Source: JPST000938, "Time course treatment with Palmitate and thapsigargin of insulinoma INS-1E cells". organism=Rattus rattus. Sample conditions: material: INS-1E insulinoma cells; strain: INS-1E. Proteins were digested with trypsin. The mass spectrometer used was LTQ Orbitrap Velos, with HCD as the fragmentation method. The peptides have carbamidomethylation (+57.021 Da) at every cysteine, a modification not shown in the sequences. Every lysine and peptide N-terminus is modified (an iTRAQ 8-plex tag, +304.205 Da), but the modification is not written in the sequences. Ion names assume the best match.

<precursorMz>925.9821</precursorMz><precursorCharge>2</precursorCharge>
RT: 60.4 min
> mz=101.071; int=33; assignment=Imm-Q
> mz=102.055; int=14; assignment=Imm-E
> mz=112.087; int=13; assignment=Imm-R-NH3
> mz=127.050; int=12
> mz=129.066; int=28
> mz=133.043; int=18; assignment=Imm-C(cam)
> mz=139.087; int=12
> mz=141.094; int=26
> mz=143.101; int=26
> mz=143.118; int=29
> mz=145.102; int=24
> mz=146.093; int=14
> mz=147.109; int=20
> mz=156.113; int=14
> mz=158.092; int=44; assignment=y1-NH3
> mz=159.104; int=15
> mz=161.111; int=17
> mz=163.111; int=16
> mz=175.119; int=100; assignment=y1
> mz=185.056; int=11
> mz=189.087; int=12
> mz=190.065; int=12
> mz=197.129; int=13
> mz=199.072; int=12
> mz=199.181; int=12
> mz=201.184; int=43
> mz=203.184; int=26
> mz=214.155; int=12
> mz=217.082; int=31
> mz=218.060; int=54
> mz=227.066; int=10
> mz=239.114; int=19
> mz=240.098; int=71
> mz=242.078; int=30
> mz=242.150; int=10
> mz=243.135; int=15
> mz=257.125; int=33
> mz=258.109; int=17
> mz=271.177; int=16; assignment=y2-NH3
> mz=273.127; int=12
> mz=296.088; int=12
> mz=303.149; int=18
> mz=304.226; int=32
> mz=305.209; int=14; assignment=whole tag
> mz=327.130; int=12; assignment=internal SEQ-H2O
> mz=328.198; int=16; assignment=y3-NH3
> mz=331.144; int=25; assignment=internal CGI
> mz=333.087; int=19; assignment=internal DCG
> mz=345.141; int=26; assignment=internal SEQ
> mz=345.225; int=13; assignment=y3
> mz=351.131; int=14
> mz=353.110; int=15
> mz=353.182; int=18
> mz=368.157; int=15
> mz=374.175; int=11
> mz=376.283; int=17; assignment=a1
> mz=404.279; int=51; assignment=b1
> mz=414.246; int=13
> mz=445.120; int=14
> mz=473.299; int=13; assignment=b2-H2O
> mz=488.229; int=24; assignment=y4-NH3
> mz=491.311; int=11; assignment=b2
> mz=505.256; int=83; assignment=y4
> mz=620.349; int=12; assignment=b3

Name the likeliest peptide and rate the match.
VSEQQLLEDCGIR [0.99]

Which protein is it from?
NAD(+) hydrolase SARM1 (Sarm1, D3ZUM2, Rattus norvegicus), residues 518 to 530.

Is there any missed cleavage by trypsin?
Missed sites: 0.

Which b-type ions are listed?
b1, b2 and b3.

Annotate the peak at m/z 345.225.
That peak, m/z 345.225, is y3: the last 3 residues (GIR), charge 1+.